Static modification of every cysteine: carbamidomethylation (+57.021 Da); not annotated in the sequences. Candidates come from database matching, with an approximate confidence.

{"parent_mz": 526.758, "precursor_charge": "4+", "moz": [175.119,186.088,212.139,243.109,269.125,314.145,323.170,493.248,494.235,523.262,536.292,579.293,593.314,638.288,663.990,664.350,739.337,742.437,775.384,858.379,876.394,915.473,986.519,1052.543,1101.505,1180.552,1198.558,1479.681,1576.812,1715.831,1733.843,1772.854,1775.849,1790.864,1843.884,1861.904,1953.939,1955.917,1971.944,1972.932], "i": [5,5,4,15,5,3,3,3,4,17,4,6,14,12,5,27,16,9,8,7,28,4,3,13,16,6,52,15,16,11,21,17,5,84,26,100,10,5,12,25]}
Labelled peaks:
175.12 → y1 +R
523.26 → y4 +SFN
638.29 → y5 +D
739.34 → y6 +T
876.39 → y7 +H
1101.51 → y9 +PQ
1198.56 → y10 +P
494.24 → y13³⁺ +PGQ
1733.84 → y15 +PR
1790.86 → y16 +G
1861.90 → y17 +A
663.99 → y18³⁺ +Q
243.11 → b3 +GGQ
314.15 → b4 +A
858.38 → y7-H2O
1180.55 → y10-H2O
1715.83 → y15-H2O
1772.85 → y16-H2O
1843.88 → y17-H2O
1971.94 → y18-H2O
1972.93 → y18-NH3
493.25 → b11-H2O²⁺
186.09 → internal GQ
323.17 → internal QPP
536.29 → internal PRPGQ
Shortlist:
1. GGQAGPRPGQPPQHTDSFNR - 0.99
PTMs: none | Formula: C88H134N32O29 | Explained intensity: 78% | Neutral mass: 2103.003 Da | Residues the ladder does not order: P6-R7, P8-Q10, P12-Q13, S17-N19

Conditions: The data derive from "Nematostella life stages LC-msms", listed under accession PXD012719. The sample was prepared from Nematostella vectensis. Protein cleavage by trypsin. The measurements were made on Q Exactive. Where isotope peaks gave a fragment's charge, it was converted to its singly charged m/z.